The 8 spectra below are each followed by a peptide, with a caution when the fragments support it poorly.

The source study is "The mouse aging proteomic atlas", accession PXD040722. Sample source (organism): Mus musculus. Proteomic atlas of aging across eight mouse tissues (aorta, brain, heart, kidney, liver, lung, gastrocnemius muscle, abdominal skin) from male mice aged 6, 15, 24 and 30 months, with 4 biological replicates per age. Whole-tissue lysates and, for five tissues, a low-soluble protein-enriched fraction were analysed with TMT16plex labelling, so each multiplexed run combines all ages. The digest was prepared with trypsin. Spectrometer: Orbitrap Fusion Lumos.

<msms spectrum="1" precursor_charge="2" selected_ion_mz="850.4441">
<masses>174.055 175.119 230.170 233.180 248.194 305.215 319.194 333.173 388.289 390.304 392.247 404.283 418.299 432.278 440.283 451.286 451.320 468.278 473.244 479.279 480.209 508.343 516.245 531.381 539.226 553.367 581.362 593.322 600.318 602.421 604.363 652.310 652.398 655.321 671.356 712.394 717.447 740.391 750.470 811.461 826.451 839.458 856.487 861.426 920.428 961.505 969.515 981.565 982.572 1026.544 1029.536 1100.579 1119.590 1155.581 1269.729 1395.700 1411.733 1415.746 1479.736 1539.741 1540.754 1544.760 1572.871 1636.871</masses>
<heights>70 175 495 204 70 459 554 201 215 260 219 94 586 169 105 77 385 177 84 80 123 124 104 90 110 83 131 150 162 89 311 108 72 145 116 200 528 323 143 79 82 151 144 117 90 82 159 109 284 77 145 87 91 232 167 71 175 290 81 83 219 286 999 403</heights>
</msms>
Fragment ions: y1 +K[+304.2071] 451.320, y2 +C[+45.9877] 600.318, y3 +A 671.356, y4 +W[+3.9949] 861.426, b1 +[+304.2071]-S 392.247, b2 +S 479.279, b4 +GG 593.322, b5 +F 740.391, b6 +V 839.458, b7 +W[+3.9949] 1029.536, b8 +A 1100.579, a2 451.286, a5 712.394, a6 811.461, whole tag 305.215
Proposed peptide: [+304.2071]-SSGGFVW[+3.9949]AC[+45.9877]K[+304.2071]
Conf.: low, 40%
Alternatives: something else - low, 60%
Neutral mass: 1698.874 Da

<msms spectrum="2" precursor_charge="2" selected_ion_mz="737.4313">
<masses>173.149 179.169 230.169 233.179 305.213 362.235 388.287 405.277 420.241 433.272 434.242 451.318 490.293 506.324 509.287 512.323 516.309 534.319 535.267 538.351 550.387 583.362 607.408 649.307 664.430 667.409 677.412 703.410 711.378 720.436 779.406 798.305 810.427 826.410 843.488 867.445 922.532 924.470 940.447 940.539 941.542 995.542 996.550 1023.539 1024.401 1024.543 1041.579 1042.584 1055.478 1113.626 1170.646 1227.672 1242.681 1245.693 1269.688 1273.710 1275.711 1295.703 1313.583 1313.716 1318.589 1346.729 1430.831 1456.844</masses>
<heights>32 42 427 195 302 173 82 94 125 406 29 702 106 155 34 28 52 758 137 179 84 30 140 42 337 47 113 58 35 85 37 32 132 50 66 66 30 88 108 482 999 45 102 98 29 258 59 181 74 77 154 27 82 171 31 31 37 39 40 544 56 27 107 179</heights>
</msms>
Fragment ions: y1 +K(tmtpro) 451.318, y2 +V 550.387, y3 +G 607.408, y4 +G 664.430, y6 +P(ox)Y 940.539, y7 +T 1041.579, b1 +(tmtpro)-G 362.235, b2 +A 433.272, b3 +T 534.319, b5 +P(ox)Y 810.427, b6 +G 867.445, b7 +G 924.470, b8 +V 1023.539, b3-H2O 516.309, a2 405.277, a3 506.324, a8 995.542, whole tag 305.213
Proposed peptide: (tmtpro)-GATP(ox)YGGVK(tmtpro)
Conf.: low, 45%
Alternatives: something else - low, 55%
Neutral mass: 1472.848 Da

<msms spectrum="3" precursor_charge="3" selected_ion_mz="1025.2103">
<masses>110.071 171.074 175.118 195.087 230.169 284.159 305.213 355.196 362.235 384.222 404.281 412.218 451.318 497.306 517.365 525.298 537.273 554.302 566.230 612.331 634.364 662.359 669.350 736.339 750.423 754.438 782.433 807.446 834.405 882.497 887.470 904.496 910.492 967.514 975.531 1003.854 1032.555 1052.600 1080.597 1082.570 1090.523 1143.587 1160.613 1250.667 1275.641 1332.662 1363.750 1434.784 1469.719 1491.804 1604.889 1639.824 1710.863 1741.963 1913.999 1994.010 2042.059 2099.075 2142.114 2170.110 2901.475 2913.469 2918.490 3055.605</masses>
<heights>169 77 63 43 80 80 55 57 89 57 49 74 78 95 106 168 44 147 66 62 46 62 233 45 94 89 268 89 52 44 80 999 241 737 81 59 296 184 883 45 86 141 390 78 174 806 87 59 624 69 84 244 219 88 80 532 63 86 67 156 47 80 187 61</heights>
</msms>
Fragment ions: y1 +R 175.118, y6 554.302, y8 +PV 750.423, y9 +G 807.446, y10 +P 904.496, y11 +A 975.531, y12 +G 1032.555, y13 +Q 1160.613, y14 +D 1275.641, y15 +G 1332.662, y16 +H 1469.719, y18 +GL 1639.824, y19 +A 1710.863, y22 +P(ox)GL 1994.010, y24(2+) +GL 1082.570, b1 +(tmtpro)-G 362.235, b2 +Y 525.298, b3 +S 612.331, b4 +G 669.350, b5 +L 782.433, b6 +Q 910.492, b7 +G 967.514, b8 +L 1080.597, b10 +P(ox)G 1250.667, b11 +L 1363.750, b12 +A 1434.784, b13 +G 1491.804, b14 +L 1604.889, b15 +H 1741.963, b17 +GD 1913.999, b18 +Q 2042.059, b19 +G 2099.075, b20 +A 2170.110, y6-NH3 537.273, y10-NH3 887.470, y13-NH3 1143.587, a2 497.306, a5 754.438, a6 882.497, a8 1052.600, a20 2142.114, P(ox)G internal 171.074, HG internal 195.087, GLP(ox) internal 284.159, P(ox)GLA internal 355.196, QGLP(ox) internal 412.218, Imm-H 110.071, whole tag 305.213
Proposed peptide: (tmtpro)-GYSGLQGLP(ox)GLAGLHGDQGAPGPVGPAGPR
Conf.: medium, 75%
Alternatives: something else - very low, 25%
Neutral mass: 3072.609 Da

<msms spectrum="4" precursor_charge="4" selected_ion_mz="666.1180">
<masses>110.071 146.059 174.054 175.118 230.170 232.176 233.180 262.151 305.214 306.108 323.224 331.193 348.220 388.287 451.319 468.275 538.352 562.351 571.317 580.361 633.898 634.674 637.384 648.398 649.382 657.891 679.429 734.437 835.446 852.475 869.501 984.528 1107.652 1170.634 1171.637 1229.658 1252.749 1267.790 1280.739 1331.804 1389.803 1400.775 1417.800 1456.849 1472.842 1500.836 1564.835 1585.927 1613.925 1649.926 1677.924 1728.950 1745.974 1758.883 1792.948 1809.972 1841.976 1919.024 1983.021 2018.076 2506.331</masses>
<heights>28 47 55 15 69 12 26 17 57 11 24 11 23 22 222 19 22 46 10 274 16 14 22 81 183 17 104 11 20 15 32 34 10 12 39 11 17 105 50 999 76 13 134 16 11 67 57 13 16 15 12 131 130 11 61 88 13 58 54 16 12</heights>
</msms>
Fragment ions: y1 +K(tmtpro) 451.319, y2 +E 580.361, y3 +V 679.429, y4 +W(kyn) 869.501, y5 +D 984.528, b5 1280.739, b6 +H 1417.800, b7 +M(ox) 1564.835, b8 +I 1677.924, b9 +D 1792.948, b10 +W(kyn) 1983.021, y2-H2O 562.351, y4-NH3 852.475, b6-NH3 1400.775, b7-CH4SO 1500.836, b8-CH4SO 1613.925, b9-CH4SO 1728.950, b10-CH4SO 1919.024, b11-CH4SO 2018.076, a5 1252.749, a6 1389.803, a8 1649.926, Imm-H 110.071, whole tag 305.214
Proposed peptide: (tmtpro)-RK(tmtpro)EEEHM(ox)IDW(kyn)VEK(tmtpro)
Conf.: fairly high, 90%
Chemical formula: C98[13C]21H192N24[15N]6O35S; Calculated monoisotopic mass: 2660.4414 Da; Error: +0.6 ppm; Intensity explained: 42%; Bond coverage: 8 of 12; Taxon: Mus musculus; Neutral mass: 2660.443 Da

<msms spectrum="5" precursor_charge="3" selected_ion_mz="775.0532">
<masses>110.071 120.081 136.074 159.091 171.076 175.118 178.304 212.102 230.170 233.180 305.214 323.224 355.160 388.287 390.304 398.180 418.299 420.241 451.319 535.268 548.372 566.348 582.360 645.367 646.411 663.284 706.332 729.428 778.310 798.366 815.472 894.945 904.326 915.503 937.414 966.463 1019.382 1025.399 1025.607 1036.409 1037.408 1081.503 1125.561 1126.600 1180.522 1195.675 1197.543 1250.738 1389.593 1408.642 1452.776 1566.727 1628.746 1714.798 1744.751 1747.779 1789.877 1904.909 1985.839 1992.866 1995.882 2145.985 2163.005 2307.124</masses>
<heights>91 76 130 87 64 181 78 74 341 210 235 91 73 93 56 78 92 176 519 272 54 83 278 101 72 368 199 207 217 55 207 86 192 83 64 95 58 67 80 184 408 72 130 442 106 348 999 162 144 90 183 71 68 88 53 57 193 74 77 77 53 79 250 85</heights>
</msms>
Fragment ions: y1 +K(tmtpro) 451.319, y2 +M 582.360, y3 +F 729.428, y4 +W 915.503, y6 +PN 1126.600, y12(2+) 894.945, b1 +(tmtpro)-N(deam) 420.241, b2 +D 535.268, b4 +GN 706.332, b8 1197.543, b10 +PN 1408.642, b8-NH3 1180.522, PNW internal 398.180, Imm-F 120.081, Imm-Y 136.074, Imm-W 159.091, whole tag 305.214
Proposed peptide: (tmtpro)-N(deam)DGNYRGDPNWFMK(tmtpro)
Conf.: high, 99%
Chemical formula: C91[13C]14H153N23[15N]4O30S; Calculated monoisotopic mass: 2322.1348 Da; Error: +1.3 ppm; Intensity explained: 40%; Bond coverage: 8 of 13; Taxon: Mus musculus; Neutral mass: 2322.138 Da

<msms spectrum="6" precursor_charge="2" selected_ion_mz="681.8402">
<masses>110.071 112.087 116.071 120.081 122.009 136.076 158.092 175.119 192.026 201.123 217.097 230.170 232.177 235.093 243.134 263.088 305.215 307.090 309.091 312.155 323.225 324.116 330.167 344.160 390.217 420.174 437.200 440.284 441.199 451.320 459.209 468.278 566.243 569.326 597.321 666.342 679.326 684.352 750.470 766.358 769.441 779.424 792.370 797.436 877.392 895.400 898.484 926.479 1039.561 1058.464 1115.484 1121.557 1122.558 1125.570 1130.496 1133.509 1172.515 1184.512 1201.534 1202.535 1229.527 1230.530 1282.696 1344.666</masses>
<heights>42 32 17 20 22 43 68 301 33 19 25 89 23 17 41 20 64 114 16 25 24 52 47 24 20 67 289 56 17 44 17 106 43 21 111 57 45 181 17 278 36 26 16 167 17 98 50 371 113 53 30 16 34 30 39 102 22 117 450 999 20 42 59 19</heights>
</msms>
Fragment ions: y1 +R 175.119, y2 +C[+45.9877] 324.116, y3 +L 437.200, y4 +E 566.243, y5 +L 679.326, y6 +S 766.358, y7 +E 895.400, b1 +[+304.2071]-Y 468.278, b2 +E 597.321, b3 +S 684.352, b4 +L 797.436, b5 +E 926.479, b6 +L 1039.561, y1-NH3 158.092, y2-NH3 307.090, y3-NH3 420.174, y7-H2O 877.392, b3-H2O 666.342, b4-H2O 779.424, a1 440.284, a2 569.326, a4 769.441, a5 898.484, SL internal 201.123, LC[+45.9877]-CO internal 235.093, LE internal 243.134, LC[+45.9877] internal 263.088, ESL-H2O internal 312.155, ESL internal 330.167, ESLE internal 459.209, Imm-R-NH3 112.087, Imm-Y 136.076, whole tag 305.215
Proposed peptide: [+304.2071]-YESLELC[+45.9877]R
Conf.: fairly high, 90%
Neutral mass: 1361.666 Da

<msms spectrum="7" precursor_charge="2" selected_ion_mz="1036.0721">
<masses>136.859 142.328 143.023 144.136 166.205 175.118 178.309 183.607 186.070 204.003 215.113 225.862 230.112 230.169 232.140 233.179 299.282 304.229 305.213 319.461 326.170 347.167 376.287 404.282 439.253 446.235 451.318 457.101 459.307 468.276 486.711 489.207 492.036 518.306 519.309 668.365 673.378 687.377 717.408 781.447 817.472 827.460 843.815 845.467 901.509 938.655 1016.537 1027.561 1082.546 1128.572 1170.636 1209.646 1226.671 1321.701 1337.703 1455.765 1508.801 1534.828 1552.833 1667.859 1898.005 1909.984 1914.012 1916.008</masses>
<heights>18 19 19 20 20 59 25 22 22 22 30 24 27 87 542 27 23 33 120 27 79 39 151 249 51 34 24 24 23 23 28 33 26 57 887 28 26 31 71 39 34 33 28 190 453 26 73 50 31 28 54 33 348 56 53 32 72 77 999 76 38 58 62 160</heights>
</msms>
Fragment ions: y1 +R 175.118, y2 +G 232.140, y3 +N(deam) 347.167, y4 +V 446.235, y6 +QL 687.377, y8 +LT 901.509, y9 +D 1016.537, y11 +PI 1226.671, y13 +TQ 1455.765, y14 +P 1552.833, y15 +D 1667.859, b1 +(tmtpro)-V 404.282, b2 +D 519.309, b4 +PT 717.408, b5 +Q 845.467, b8 +PID 1170.636, y2-NH3 215.113, y11-NH3 1209.646, y12-NH3 1337.703, y14-H2O 1534.828, b5-H2O 827.460, a1 376.287, a5 817.472, parent-NH3(2+) 1027.561, TQ internal 230.112, PID internal 326.170, PIDL internal 439.253, PIDLTQ internal 668.365, whole tag 305.213
Proposed peptide: (tmtpro)-VDPTQPIDLTQLVN(deam)GR
Conf.: high, 99%
Chemical formula: C84[13C]7H152N22[15N]2O30; Calculated monoisotopic mass: 2070.1282 Da; Error: +0.7 ppm; Intensity explained: 79%; Bond coverage: 12 of 15; Taxon: Mus musculus; Neutral mass: 2070.130 Da

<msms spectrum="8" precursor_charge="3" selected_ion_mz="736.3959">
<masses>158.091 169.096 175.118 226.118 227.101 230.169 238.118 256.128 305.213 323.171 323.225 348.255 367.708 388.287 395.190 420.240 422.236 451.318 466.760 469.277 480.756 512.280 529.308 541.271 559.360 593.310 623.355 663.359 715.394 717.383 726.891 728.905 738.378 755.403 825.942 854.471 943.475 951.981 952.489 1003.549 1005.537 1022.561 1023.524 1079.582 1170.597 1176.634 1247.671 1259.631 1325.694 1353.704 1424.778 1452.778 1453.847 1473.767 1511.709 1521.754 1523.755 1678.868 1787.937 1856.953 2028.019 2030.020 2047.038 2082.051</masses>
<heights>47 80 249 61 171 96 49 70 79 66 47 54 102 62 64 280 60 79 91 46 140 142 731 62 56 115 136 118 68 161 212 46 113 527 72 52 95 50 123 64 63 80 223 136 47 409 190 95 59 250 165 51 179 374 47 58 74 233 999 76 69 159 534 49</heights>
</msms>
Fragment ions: y1 +R 175.118, y5 529.308, y7 +PE 755.403, y8 +V 854.471, y10 +PA 1022.561, y11 +G 1079.582, y12 +P 1176.634, y13 +A 1247.671, y15 +PE 1473.767, y18 +SAR 1787.937, b1 +(tmtpro)-N(deam) 420.240, b4(2+) +SAR 367.708, b6(2+) +PE 480.756, b9(2+) +APG 593.310, b11 +PA 1353.704, b12 +V 1452.778, b12(2+) 726.891, b14 +PE 1678.868, y1-NH3 158.091, y5-NH3 512.280, y7-NH3 738.378, y10-NH3 1005.537, b4-NH3 717.383, b6-NH3 943.475, a12 1424.778, AP internal 169.096, APG internal 226.118, PE internal 227.101, PAS-H2O internal 238.118, PAS internal 256.128, APGP internal 323.171, PEAP internal 395.190, PGPAV internal 422.236, whole tag 305.213
Proposed peptide: (tmtpro)-N(deam)SARPEAPGPAVPEPASVR
Conf.: high, 99%
Chemical formula: C89[13C]7H156N26[15N]2O31; Calculated monoisotopic mass: 2206.1667 Da; Error: -0.4 ppm; Intensity explained: 69%; Bond coverage: 10 of 18; Taxon: Mus musculus; Neutral mass: 2206.166 Da